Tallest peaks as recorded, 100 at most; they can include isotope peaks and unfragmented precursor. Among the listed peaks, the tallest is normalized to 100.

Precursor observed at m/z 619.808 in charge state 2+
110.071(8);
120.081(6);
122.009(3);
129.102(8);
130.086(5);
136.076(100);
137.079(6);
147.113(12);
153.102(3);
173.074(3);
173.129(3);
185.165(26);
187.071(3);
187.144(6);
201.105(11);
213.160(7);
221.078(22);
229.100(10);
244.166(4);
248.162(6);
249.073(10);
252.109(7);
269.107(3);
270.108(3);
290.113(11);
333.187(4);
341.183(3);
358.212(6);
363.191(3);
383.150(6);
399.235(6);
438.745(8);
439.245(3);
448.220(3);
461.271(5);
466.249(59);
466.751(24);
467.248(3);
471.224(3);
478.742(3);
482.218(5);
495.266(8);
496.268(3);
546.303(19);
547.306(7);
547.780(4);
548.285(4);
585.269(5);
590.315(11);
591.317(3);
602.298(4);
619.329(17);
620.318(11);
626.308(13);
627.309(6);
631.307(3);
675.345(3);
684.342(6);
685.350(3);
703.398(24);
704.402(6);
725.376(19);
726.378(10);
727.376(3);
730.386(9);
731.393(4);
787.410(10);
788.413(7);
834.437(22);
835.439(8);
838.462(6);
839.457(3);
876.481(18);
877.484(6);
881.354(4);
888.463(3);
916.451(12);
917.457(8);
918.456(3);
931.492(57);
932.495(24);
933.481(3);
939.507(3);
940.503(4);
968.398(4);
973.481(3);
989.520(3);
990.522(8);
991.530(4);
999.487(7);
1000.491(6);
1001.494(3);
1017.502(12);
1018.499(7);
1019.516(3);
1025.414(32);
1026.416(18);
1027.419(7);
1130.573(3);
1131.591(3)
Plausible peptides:
1. GSYPMIENVTK, probability 0.99
Molecular formula: C54H87N13O18S; Backbone bonds with an ion: 8 of 10; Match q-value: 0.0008; Observed mass: 1237.601 Da; Residues whose order the peaks leave open: G1-S2, N8-V9
Matched peaks:
* 147.113 = y1
* 248.162 = y2
* 461.271 = y4
* 590.315 = y5
* 703.398 = y6
* 834.437 = y7
* 931.492 = y8
* 466.249 = y8^2+
* 547.780 = y9^2+
* 129.102 = y1-H2O
* 130.086 = y1-NH3
* 290.113 = b3-H2O
* 201.105 = int. PM-CO
* 229.100 = int. PM
* 471.224 = int. PMIE
* 585.269 = int. PMIEN
* 684.342 = int. PMIENV
* 136.076 = immonium Y
* 137.079 = immonium Y isotope
* 466.751 = y8^2+ isotope
* 467.248 = y8^2+ 2nd isotope
* 548.285 = y9^2+ isotope
* 591.317 = y5 isotope
* 685.350 = int. PMIENV isotope
* 704.402 = y6 isotope
* 835.439 = y7 isotope
* 932.495 = y8 isotope
Looks chimeric with: VIGSGC[Methylthio]NLDSAR/2 at m/z 619.29, with b2 213.160, y3 333.187, y6 675.345, y8 881.354, y9 968.398, y10 1025.414

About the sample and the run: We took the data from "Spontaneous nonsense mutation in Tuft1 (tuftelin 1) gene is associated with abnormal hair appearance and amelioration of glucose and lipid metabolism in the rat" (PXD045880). Taxon: Rattus norvegicus. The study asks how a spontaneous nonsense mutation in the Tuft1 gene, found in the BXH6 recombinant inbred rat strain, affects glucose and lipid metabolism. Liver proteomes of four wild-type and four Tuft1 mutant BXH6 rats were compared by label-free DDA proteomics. Sample details: strain: BXH6 recombinant inbred; material: liver; genotype: wild type. Enzyme used for proteolysis: trypsin. The spectra come from Orbitrap Exploris 480, and fragmentation was by HCD.